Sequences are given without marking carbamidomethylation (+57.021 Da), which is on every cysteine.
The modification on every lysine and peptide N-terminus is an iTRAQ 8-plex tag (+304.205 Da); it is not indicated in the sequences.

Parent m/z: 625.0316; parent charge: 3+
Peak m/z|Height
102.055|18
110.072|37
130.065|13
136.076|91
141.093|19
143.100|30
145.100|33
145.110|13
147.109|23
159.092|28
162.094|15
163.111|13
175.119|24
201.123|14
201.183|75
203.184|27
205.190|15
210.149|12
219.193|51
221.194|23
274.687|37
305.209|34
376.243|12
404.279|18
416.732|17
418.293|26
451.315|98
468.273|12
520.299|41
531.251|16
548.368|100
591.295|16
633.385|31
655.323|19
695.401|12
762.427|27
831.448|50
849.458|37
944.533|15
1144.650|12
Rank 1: TNLESILSYPK (confidence 0.99)
Chemical formula: C71[13C]14H141N19[15N]2O25
Precursor error: -4.7 ppm
Explained intensity: 50%
From protein: Plasma protease C1 inhibitor (SERPING1, P05155)
Protein positions: 191-201
Protein's organism: Homo sapiens
Fragment assignments: 102.055 -> immonium E; 136.076 -> immonium Y; 201.123 -> int. SI; 274.687 -> y2^2; 305.209 -> intact tag; 451.315 -> y1; 520.299 -> b2; 548.368 -> y2; 633.385 -> b3; 762.427 -> b4; 831.448 -> b5-H2O; 849.458 -> b5; 944.533 -> b6-H2O; 1144.650 -> b8-H2O

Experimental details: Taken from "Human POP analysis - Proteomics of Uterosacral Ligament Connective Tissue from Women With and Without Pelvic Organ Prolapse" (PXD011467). The sample derives from Homo sapiens. Recorded for this sample: material: uterosacral ligament connective tissue. Digestion protease: trypsin. Spectra were acquired on Q Exactive.